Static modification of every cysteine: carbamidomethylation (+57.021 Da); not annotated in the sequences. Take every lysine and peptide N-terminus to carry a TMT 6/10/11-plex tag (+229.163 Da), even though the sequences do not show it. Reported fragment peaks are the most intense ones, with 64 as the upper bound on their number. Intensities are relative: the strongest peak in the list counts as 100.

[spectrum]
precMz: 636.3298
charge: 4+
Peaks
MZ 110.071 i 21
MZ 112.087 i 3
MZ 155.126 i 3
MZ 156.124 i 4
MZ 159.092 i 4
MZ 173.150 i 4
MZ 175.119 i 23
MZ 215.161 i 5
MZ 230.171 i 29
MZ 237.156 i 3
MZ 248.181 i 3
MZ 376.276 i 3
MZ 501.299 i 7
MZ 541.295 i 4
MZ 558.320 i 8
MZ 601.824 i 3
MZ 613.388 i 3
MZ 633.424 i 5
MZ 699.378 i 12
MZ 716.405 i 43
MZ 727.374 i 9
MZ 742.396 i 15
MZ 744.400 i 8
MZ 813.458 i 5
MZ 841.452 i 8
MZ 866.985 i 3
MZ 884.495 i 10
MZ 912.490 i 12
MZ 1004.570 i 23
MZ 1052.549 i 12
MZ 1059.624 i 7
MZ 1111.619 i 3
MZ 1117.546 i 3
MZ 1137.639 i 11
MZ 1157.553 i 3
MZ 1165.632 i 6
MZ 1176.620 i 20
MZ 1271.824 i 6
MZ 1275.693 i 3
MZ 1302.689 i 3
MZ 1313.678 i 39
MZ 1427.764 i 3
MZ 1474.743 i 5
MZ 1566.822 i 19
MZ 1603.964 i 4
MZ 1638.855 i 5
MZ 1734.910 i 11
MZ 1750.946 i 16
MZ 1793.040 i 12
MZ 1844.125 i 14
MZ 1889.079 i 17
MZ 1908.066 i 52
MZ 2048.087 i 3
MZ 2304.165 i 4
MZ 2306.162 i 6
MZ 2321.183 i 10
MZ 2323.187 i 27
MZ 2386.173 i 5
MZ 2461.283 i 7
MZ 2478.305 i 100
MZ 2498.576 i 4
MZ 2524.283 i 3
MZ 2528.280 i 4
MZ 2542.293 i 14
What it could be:
#1 RDGWPAM[Oxidation]GIHGDKSQQER [almost certain, 99%]
Modified residues: oxidation on M7
Molecular formula: C102[13C]8H174N32[15N]2O33S
Calculated mass: 2541.2912 Da
Mass error: -0.4 ppm
Share of listed intensity explained: 49%
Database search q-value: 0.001
Protein: Probable ATP-dependent RNA helicase DDX5 (DDX5, P17844)
Protein positions: 363-380
Taxon: Homo sapiens
Neutral mass: 2541.290 Da
Fragment annotation:
mz,ion
110.071,imm. H
112.087,imm. R-NH3
159.092,imm. W
175.119,y1
230.171,intact tag
501.299,b2
541.295,b3-NH3
558.320,b3
716.405,a4
727.374,b4-NH3
742.396,y11++
744.400,b4
813.458,a5
841.452,b5
884.495,a6
912.490,b6
1004.570,y6
1052.549,b8-CH4SO
1165.632,b9-CH4SO
1176.620,y8
1302.689,b10-CH4SO
1313.678,y9
1474.743,b12-CH4SO
1566.822,y12-CH4SO
1734.910,y14-CH4SO
2542.293,p

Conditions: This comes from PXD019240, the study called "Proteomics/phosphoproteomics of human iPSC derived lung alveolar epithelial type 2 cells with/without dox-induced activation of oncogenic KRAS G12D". Organism of origin: Homo sapiens. Sample conditions: strain: iPSC line with NKX2-1 GFP and SFTPC tdTomato reporters; material: iPSC-derived alveolar epithelial type 2 cells; genotype: doxycycline-inducible KRAS G12D in AAVS1; extract: whole proteome; tmt mix: doxycycline vs vehicle. Enzymatic digestion was performed using trypsin. Acquired on Q Exactive HF-X. Fragment m/z values are singly charged equivalents where a charge could be assigned, and as recorded otherwise.